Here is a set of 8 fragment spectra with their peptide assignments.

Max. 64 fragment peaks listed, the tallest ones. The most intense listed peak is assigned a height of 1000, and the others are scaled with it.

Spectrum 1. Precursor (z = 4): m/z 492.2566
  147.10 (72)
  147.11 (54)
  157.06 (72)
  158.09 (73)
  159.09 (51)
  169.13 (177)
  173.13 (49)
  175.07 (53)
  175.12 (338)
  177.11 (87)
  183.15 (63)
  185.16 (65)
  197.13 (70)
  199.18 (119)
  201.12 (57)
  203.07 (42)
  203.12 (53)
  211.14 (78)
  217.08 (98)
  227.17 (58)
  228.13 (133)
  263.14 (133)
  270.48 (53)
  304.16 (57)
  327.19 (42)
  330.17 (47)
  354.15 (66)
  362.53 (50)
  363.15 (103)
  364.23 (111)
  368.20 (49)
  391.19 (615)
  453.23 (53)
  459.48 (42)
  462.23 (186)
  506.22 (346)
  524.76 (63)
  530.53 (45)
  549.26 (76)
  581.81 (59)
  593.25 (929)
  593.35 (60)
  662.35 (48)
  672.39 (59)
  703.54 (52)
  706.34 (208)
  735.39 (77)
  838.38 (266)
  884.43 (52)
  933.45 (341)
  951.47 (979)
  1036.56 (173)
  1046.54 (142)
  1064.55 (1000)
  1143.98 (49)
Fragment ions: y1 (175.12); y2 (304.16); y3 (391.19); y4 (506.22); y5 (593.25); y6 (706.34); b2 (227.17); b3 (364.23); b6++ (368.20); b8 (951.47); b9 (1064.55); y1-NH3 (158.09); b8-H2O (933.45); b9-H2O (1046.54); a2 (199.18); a9 (1036.56); internal PV-CO (169.13); internal LS-CO (173.13); internal SD-CO (175.07); internal LP-CO (183.15); internal PV (197.13); internal LS (201.12); internal SD (203.07); internal LP (211.14); internal SE (217.08); internal SEL (330.17)
ID: LLHSFHSELPVLSDSER
ID confidence: 0.99
Other candidates: none
Bonds covered: 11 of 16
Species: Homo sapiens

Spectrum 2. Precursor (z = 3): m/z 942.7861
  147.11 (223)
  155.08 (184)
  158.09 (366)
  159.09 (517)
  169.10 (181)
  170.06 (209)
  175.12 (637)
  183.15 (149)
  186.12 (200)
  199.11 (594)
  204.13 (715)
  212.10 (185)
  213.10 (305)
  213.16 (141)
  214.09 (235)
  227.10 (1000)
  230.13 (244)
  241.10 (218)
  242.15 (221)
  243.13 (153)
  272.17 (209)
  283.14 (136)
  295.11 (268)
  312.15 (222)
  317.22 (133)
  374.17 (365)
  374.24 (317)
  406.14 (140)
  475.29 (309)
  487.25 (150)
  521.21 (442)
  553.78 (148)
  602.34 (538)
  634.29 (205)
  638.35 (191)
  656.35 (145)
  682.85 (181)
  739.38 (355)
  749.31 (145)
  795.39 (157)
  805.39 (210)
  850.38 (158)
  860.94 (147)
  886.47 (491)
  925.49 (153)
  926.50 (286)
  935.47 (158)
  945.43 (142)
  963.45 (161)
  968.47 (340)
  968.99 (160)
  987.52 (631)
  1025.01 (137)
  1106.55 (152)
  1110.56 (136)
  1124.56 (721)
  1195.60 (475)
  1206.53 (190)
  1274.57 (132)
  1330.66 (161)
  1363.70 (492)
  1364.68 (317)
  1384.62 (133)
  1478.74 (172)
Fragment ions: y1 (147.11); y2 (204.13); y3 (317.22); y4 (374.24); y5 (475.29); y6 (638.35); y7 (739.38); y8 (886.47); y9 (987.52); y10 (1124.56); y11 (1195.60); y13 (1363.70); y18++ (968.47); y19++ (1025.01); y2-H2O (186.12); y10-H2O (1106.55); y10-H2O++ (553.78); y15-NH3++ (795.39); a2 (230.13); internal NPA (283.14); internal PEF (374.17); internal PEFM(ox) (521.21); internal PEFM(ox)I (634.29); internal PEFM(ox)ID (749.31); imm(W) (159.09)
ID: WAPEFM(ox)IDTLENPAAHTFTYTGLGK
ID confidence: 0.99
Other candidates: none
Bonds covered: 14 of 24
Species: Homo sapiens

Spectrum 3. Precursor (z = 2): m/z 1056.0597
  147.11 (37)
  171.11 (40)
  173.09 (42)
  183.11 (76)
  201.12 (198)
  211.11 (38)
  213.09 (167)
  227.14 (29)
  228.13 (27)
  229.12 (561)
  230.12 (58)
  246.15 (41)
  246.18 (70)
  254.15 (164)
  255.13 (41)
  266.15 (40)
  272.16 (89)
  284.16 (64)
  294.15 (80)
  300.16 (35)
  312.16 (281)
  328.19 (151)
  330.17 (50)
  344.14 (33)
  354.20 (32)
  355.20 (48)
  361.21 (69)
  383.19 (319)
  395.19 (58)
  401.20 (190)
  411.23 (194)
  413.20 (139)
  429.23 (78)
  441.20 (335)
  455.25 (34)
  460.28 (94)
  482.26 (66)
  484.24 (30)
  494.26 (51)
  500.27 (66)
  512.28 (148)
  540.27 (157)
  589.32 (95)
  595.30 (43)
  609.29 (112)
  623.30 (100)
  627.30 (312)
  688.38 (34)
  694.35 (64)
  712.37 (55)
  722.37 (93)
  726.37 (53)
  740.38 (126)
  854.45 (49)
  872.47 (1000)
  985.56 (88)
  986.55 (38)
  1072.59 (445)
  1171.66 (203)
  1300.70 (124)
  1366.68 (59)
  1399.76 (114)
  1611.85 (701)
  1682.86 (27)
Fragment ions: y1 (147.11); y2 (246.18); y3 (361.21); y4 (460.28); y5 (589.32); y6 (688.38); y8 (872.47); y9 (985.56); y10 (1072.59); y11 (1171.66); y12 (1300.70); y13 (1399.76); y15 (1611.85); b2 (229.12); b3 (328.19); b4 (429.23); b5 (500.27); y8-H2O (854.45); b2-H2O (211.11); b4-H2O (411.23); b5-H2O (482.26); a2 (201.12); internal TA (173.09); internal PD (213.09); internal VTA-H2O (254.15); internal PSV-H2O (266.15); internal VTA (272.16); internal PSV (284.16); internal PDV (312.16); internal EVT (330.17); internal DVE (344.14); internal APDV (383.19); internal EVTA (401.20); internal PSVE (413.20); internal PDVE (441.20); internal PDVEV (540.27); internal PDVEVS (627.30)
ID: VEVTAPDVEVSLPSVEVDVK
ID confidence: 0.99
Other candidates: none
Bonds covered: 16 of 19
Species: Homo sapiens

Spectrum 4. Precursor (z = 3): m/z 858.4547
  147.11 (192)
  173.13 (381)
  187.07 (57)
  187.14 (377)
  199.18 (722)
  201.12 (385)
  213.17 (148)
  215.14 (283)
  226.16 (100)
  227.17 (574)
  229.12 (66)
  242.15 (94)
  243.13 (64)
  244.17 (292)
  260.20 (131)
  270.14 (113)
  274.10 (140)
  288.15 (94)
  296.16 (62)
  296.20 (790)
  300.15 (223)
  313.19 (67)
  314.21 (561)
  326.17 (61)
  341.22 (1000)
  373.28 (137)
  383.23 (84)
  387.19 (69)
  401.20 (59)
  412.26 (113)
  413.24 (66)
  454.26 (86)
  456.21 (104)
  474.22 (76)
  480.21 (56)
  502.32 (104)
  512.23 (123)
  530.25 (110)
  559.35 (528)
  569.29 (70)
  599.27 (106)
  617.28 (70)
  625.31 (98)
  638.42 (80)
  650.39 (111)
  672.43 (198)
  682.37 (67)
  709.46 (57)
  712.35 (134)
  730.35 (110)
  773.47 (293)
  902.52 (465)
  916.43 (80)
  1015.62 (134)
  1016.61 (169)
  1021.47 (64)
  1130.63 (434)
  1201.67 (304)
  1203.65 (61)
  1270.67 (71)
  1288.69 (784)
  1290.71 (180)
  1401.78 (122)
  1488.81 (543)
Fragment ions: y1 (147.11); y2 (244.17); y3 (341.22); y4 (412.26); y6 (638.42); y7 (709.46); b2 (215.14); b3 (314.21); y2-H2O (226.16); b3-H2O (296.20); a2 (187.14); internal IQA (313.19)
ID: TIVYDLDTSGGLMEQIQALLAPPK
ID confidence: 0.90
Other candidates: none
Bonds covered: 8 of 23
Species: Homo sapiens

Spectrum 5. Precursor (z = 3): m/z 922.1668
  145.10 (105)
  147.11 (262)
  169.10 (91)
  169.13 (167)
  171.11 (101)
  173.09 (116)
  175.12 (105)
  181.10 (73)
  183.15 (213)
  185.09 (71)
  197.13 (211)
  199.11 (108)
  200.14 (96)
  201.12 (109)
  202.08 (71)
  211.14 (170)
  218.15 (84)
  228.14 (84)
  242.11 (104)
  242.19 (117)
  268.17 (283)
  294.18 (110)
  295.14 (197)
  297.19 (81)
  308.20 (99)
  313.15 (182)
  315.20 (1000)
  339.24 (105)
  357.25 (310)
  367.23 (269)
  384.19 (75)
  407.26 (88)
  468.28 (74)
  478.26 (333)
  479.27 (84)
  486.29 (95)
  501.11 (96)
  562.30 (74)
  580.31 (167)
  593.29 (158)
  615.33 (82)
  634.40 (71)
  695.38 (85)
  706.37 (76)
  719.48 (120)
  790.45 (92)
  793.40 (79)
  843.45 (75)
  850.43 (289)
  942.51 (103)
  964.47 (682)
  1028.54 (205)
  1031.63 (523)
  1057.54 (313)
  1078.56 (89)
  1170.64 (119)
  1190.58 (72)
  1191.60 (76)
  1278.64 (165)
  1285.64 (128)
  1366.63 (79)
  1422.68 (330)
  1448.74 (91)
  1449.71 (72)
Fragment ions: y1 (147.11); y2 (218.15); y3 (315.20); y5 (593.29); y6 (706.37); y7 (793.40); y8 (850.43); y9 (964.47); y11 (1191.60); y12 (1278.64); y14 (1422.68); b2 (242.19); b3 (339.24); b7 (719.48); b10 (1031.63); y2-H2O (200.14); y2-NH3 (201.12); y3-H2O (297.19); internal AP (169.10); internal PV-CO (169.13); internal VA (171.11); internal PT-H2O (181.10); internal PL-CO (183.15); internal PS (185.09); internal PV (197.13); internal PT (199.11); internal SN (202.08); internal PL (211.14); internal NI (228.14); internal PVA (268.17); internal PSQ-H2O (295.14); internal PLP (308.20); internal PSQ (313.15); internal APSQ (384.19); internal PLPV (407.26); internal PVAPSQ (580.31)
ID: LKPLPVAPSQPTLGSSNINGSIDYPAK
ID confidence: 0.99
Other candidates: none
Bonds covered: 15 of 26
Species: Homo sapiens

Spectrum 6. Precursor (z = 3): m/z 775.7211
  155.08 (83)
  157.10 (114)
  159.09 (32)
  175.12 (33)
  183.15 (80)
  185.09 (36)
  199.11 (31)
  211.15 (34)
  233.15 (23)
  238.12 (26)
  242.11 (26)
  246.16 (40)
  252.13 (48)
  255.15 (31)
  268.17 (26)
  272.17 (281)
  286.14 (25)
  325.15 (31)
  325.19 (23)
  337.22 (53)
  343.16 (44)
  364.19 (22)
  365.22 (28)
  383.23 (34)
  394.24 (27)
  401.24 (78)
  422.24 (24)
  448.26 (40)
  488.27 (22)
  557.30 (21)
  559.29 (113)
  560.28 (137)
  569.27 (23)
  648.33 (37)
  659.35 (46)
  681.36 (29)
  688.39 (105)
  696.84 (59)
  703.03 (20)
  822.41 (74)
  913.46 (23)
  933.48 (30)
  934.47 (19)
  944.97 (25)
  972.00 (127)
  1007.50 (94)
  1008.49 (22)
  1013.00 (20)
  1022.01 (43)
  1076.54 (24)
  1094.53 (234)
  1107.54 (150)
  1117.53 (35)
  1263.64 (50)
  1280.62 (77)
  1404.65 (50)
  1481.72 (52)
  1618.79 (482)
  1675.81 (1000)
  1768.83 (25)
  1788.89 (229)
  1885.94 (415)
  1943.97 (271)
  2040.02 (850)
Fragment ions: y1 (175.12); y2 (272.17); y5 (559.29); y11 (1107.54); y12 (1263.64); y13++ (696.84); y15 (1618.79); y16 (1675.81); y17 (1788.89); y18 (1885.94); y19++ (972.00); y20 (2040.02); b2 (157.10); b3 (286.14); b10 (933.48); y2-NH3 (255.15); y18-H2O++ (934.47); y21-NH3++ (1076.54); internal PG (155.08); internal PL-CO (183.15); internal PL (211.15); internal PGP (252.13); internal GPL (268.17); internal GPLG (325.19); internal PGPL (365.22); internal PGPLG (422.24)
ID: GVEPGPLGPEERPPPAADASEPR
ID confidence: 0.99
Other candidates: none
Bonds covered: 13 of 22
Species: Homo sapiens

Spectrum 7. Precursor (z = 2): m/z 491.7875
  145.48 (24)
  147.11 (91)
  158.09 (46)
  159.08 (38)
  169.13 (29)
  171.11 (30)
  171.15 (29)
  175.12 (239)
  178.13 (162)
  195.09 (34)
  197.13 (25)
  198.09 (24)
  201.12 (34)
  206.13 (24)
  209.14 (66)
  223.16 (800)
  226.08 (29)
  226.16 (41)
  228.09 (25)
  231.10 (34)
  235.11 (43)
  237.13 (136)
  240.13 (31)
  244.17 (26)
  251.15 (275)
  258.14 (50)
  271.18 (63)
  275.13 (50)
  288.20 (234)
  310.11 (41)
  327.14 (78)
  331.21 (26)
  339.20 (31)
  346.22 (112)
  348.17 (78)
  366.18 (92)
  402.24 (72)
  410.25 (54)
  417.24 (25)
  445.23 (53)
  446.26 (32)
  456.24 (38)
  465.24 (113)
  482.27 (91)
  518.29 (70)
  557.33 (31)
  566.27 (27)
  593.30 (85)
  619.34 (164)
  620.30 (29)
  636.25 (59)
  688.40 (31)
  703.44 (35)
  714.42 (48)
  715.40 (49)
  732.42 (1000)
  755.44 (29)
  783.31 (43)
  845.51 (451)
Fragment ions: y1 (175.12); y2 (288.20); y3 (417.24); y4 (518.29); y5 (619.34); y6 (732.42); y7 (845.51); b2 (251.15); y1-NH3 (158.09); y2-NH3 (271.18); y6-H2O (714.42); y6-NH3 (715.40); b3-H2O (346.22); a2 (223.16); internal TE (231.10); internal LTTE (445.23)
ID: HILTTELR
ID confidence: 0.99
Other candidates: none
Bonds covered: 7 of 7
Species: Homo sapiens

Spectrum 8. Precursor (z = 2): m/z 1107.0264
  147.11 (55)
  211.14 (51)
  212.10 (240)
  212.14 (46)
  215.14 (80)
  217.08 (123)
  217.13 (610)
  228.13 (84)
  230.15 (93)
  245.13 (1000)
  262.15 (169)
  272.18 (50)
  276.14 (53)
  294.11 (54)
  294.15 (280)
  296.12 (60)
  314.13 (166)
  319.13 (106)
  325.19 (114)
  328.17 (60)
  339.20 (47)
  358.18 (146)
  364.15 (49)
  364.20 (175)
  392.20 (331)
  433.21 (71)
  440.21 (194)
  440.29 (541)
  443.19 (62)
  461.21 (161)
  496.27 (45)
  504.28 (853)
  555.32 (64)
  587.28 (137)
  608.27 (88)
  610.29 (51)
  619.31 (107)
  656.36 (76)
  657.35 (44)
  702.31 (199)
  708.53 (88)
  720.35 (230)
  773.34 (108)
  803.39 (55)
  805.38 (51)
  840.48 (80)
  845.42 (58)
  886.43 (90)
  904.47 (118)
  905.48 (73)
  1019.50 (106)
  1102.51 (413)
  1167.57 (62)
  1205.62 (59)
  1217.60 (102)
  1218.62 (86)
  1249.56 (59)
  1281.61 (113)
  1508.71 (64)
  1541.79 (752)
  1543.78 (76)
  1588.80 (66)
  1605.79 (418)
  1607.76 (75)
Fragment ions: y1 (147.11); y2 (294.15); y4 (504.28); y5 (619.31); y6 (720.35); y8 (904.47); y9 (1019.50); y11 (1281.61); y13 (1508.71); y14 (1605.79); y14++ (803.39); b2 (217.08); b3 (314.13); b4 (461.21); b5 (608.27); y2-CH4SO (230.15); y2-H2O (276.14); y4-CH4SO (440.29); y5-CH4SO (555.32); y8-CH4SO (840.48); y11-CH4SO (1217.60); y14-CH4SO (1541.79); b3-H2O (296.12); b4-H2O (443.19); a4 (433.21); internal PNI (325.19); internal PIM(ox) (358.18); internal PFF (392.20); internal PNID (440.21); internal PNIDF (587.28); internal PNIDFD (702.31)
ID: SEPFFPNIDFDAITDPIM(ox)K
ID confidence: 0.99
Other candidates: none
Bonds covered: 13 of 18
Species: Homo sapiens

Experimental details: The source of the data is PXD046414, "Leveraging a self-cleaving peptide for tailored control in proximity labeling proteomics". Sample species: Homo sapiens. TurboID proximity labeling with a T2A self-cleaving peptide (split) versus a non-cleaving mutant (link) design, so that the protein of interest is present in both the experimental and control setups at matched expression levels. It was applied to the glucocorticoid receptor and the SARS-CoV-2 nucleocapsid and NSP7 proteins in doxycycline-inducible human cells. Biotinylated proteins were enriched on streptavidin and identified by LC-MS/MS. Digestion: trypsin. Source instrument: Q Exactive HF. The software merged each recognised isotope cluster into one peak at charge 1.